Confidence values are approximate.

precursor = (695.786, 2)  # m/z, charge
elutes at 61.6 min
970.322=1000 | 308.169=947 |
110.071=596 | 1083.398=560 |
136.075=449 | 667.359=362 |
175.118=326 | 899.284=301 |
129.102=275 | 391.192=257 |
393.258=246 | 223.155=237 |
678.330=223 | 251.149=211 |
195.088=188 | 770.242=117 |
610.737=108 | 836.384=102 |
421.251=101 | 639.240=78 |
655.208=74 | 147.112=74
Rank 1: IGHLAEDC(+45.99)DSER
ID confidence: highly likely, 90%
From protein: Zinc finger protein GIS2 (GIS2, P53849)
Protein positions: 12-23
Species: Saccharomyces cerevisiae
Precursor neutral mass: 1389.557 Da
Residues whose order the peaks leave open: C8-D9, S10-E11
Peak annotations: 110.071 = imm(H) | 175.118 = y1 | 195.088 = int(GH) | 223.155 = int(HL-CO) | 251.149 = int(HL) | 308.169 = b3 | 391.192 = y3 | 393.258 = a4 | 421.251 = b4 | 610.737 = y10^2+ | 639.240 = y11^2+ | 655.208 = y5 | 770.242 = y6 | 899.284 = y7 | 970.322 = y8 | 1083.398 = y9

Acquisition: Sample source (organism): Saccharomyces cerevisiae. Experimental condition: material: whole cell lysate, affinity pulldown eluate; medium: YPD; time: mid-exponential phase. Digestion of the proteins employed trypsin. What were the spectra measured on? Q Exactive.